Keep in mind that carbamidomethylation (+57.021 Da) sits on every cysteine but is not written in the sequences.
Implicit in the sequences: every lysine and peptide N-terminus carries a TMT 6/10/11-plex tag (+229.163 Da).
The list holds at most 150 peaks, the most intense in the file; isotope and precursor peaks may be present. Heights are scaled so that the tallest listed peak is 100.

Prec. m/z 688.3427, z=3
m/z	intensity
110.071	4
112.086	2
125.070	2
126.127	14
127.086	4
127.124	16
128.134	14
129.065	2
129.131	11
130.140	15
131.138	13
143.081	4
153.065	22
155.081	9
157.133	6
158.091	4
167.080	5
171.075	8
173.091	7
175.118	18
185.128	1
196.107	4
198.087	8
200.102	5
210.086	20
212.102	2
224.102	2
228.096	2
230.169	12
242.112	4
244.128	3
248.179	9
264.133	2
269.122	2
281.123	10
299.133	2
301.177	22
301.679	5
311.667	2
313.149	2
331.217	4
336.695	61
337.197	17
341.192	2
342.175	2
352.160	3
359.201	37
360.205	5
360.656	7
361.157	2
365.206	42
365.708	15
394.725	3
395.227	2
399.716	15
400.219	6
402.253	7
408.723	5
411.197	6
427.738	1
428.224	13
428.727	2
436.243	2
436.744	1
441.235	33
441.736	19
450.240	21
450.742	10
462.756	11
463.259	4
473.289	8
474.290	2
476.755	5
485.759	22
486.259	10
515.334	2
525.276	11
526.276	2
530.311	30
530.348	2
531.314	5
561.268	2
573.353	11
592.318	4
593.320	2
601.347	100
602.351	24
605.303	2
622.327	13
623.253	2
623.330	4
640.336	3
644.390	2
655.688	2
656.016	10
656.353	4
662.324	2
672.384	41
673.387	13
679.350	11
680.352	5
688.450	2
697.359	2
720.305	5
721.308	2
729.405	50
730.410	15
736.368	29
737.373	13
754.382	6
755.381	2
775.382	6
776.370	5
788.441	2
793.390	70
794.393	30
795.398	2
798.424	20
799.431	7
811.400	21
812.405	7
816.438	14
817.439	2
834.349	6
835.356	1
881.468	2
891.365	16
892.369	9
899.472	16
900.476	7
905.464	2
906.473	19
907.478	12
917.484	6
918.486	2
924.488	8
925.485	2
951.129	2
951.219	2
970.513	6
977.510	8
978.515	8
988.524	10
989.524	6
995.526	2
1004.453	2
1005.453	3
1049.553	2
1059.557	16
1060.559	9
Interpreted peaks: 175.118 is y1 +R, 359.201 is y3 +PS, 623.253 is y5 +PS[+79.9663], 720.305 is y6 +P, 360.656 is y6++, 834.349 is y8 +GG, 891.365 is y9 +G, 1004.453 is y10 +I, 331.217 is b1 +T, 402.253 is b2 +A, 473.289 is b3 +A, 530.311 is b4 +G, 601.347 is b5 +A, 672.384 is b6 +A, 729.405 is b7 +G, 816.438 is b8 +S, 917.484 is b9 +T, 988.524 is b10 +A, 1059.557 is b11 +A, 158.091 is y1-NH3, 341.192 is y3-H2O, 342.175 is y3-NH3, 428.224 is y4-H3PO4, 525.276 is y5-H3PO4, 622.327 is y6-H3PO4, 311.667 is y6-H3PO4++, 679.350 is y7-H3PO4, 736.368 is y8-H3PO4, 793.390 is y9-H3PO4, 906.473 is y10-H3PO4, 977.510 is y11-H3PO4, 798.424 is b8-H2O, 899.472 is b9-H2O, 970.513 is b10-H2O, 573.353 is a5, 644.390 is a6, 788.441 is a8, 127.086 is internal-GP-CO, 129.065 is internal-AG, 143.081 is internal-AA, 155.081 is internal-GP, 157.133 is internal-AI-CO, 173.091 is internal-TA, 185.128 is internal-AI, 200.102 is internal-AAG, 212.102 is internal-GGP, 244.128 is internal-TAA, 269.122 is internal-GGGP, 112.086 is R-NH3 immonium, 230.169 is intact tag, 126.127 is reporter, 127.124 is reporter, 128.134 is reporter, 129.131 is reporter, 130.140 is reporter, 131.138 is reporter, 360.205 is y3 M+1, 361.157 is y6++ M+1, 474.290 is b3 M+1, 526.276 is y5-H3PO4 M+1, 531.314 is b4 M+1, 602.351 is b5 M+1, 623.330 is y6-H3PO4 M+1, 673.387 is b6 M+1, 680.352 is y7-H3PO4 M+1, 721.308 is y6 M+1, 730.410 is b7 M+1, 737.373 is y8-H3PO4 M+1, 794.393 is y9-H3PO4 M+1, 795.398 is y9-H3PO4 M+2, 799.431 is b8-H2O M+1, 817.439 is b8 M+1, 835.356 is y8 M+1, 892.369 is y9 M+1, 900.476 is b9-H2O M+1, 907.478 is y10-H3PO4 M+1, 918.486 is b9 M+1, 978.515 is y11-H3PO4 M+1, 989.524 is b10 M+1, 1060.559 is b11 M+1
Possible peptides:
#1 TAAGAAGSTAAIGGGPPS[+79.9663]PSR (secure)
Chemical formula: C80[13C]4H141N25[15N]O32P
Theoretical neutral mass: 2062.0047 Da
Precursor error: +0.7 ppm
Cleavages seen: 17 of 20
Protein's organism: Chlamydomonas reinhardtii
Observed mass: 2062.006 Da
Residues the ladder does not order: P17-S18, P19-S20

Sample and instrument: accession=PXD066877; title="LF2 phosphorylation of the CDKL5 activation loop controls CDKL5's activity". Organism(s): Chlamydomonas reinhardtii. Proteins were subjected to digestion with trypsin. Fragmentation | HCD.